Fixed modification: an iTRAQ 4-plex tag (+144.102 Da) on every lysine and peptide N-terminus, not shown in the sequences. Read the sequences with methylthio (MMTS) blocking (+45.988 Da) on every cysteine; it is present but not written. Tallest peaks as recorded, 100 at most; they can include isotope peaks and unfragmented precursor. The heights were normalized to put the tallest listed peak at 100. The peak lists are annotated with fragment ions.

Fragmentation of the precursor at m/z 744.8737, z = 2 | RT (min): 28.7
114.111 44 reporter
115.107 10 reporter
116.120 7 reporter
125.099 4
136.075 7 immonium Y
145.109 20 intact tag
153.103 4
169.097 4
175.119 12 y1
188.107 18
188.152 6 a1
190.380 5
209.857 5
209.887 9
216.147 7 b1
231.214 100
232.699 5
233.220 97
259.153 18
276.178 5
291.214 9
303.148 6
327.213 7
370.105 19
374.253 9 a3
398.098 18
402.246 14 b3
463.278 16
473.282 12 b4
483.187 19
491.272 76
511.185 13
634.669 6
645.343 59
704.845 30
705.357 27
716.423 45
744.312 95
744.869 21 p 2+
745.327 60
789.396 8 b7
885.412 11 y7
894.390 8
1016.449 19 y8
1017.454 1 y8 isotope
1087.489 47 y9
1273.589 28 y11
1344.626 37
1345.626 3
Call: ASVAMNAYYQAR
Est. probability: 99%
Modified residues: only the fixed ones | Elemental formula: C62[13C]3H101N18[15N]O19S | Monoisotopic mass: 1487.7313 Da | Precursor mass error: +1.0 ppm | Matched intensity: 26% | Bond coverage: 6 of 11 | Neutral mass: 1487.733 Da

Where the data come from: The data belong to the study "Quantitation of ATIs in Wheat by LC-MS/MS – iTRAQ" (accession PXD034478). Species listed for the study: Triticum aestivum and Triticum turgidum subsp. durum. Flour extracted with 50% 1-propanol/Tris/DTT (total extractable protein), acetone precipitation, trypsin digestion, iTRAQ 4-plex labelling, high-pH RP fractionation into 12 fractions, nanoLC on PepMap C18 with Q Exactive HF DDA. Conditions of this sample: material: wholemeal flour (grain); extract: total extractable protein (50% 1-propanol, Tris-HCl, DTT), tryptic peptides; itraq mix: control cultivar (114, 116) and ATI-silenced line (115, 117). The peptides come from proteins digested with trypsin. Run on Q Exactive HF.